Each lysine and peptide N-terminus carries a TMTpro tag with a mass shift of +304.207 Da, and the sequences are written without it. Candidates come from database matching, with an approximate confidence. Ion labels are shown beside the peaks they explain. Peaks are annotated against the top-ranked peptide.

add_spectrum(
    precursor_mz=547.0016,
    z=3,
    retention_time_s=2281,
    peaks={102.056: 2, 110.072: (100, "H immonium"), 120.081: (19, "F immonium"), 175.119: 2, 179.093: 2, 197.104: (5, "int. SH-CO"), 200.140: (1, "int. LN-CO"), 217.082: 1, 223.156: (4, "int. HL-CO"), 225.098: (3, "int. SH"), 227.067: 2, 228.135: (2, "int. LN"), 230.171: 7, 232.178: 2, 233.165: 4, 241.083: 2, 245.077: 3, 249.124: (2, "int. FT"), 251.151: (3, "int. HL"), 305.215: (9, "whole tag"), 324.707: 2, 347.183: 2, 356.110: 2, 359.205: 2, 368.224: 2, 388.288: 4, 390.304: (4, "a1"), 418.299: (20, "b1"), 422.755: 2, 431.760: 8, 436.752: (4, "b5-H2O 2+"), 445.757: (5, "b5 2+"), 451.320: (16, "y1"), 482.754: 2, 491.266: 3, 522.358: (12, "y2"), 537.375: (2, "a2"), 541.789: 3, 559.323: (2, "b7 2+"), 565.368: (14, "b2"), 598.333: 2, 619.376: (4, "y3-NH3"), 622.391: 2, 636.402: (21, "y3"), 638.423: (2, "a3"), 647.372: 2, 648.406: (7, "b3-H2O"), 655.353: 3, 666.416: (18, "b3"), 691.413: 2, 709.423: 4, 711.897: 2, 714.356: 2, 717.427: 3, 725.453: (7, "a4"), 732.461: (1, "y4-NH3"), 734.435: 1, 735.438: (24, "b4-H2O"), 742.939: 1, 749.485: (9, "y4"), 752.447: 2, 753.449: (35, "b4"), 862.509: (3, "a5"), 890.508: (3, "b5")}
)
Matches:
  LFTSHLNAK: very high
PTMs: only the fixed ones; Chemical formula: C63[13C]14H125N15[15N]4O19; Theoretical neutral mass: 1637.9750 Da; Mass error: +4.8 ppm; Backbone bonds with an ion: 8 of 8; Precursor neutral mass: 1637.983 Da

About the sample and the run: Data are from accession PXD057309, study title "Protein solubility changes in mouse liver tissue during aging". The sample comes from Mus musculus. Digestion of the proteins employed trypsin. The peptide ions were fragmented by HCD; the mass spectrometer was Orbitrap Exploris 480.